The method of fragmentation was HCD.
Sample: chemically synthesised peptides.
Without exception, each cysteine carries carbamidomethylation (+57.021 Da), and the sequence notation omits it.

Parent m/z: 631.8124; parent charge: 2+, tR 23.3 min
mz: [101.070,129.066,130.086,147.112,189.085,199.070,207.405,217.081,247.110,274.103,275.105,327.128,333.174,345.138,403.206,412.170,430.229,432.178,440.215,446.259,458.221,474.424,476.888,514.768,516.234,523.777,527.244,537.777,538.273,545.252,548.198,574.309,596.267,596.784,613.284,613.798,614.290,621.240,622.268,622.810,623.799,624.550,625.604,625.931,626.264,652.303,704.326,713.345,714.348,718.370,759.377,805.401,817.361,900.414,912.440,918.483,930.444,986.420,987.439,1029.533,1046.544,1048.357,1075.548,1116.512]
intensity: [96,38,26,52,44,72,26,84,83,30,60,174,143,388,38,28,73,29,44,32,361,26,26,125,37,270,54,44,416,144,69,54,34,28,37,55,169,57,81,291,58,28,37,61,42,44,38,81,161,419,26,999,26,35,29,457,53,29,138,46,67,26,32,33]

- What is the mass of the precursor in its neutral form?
  1261.610 Da, where the mass equals 2 times (m/z − 1.00728).

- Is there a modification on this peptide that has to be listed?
  None.

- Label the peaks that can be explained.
  147.112: y1 +K
333.174: y3 +GE
446.259: y4 +L
718.370: y7 +SGQ
805.401: y8 +S
403.206: y8^2+
918.483: y9 +L
1046.544: y10 +Q
523.777: y10^2+
217.081: b2 +DT
345.138: b3 +Q
458.221: b4 +L
545.252: b5 +S
817.361: b8 +SGQ
930.444: b9 +L
1116.512: b11 +GE
130.086: y1-NH3
514.768: y10-H2O^2+
199.070: b2-H2O
327.128: b3-H2O
440.215: b4-H2O
527.244: b5-H2O
912.440: b9-H2O
189.085: a2
430.229: a4
622.810: parent-H2O^2+
101.070: imm Q

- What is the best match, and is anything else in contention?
  DTQLSSGQLGEK
Confidence: 0.99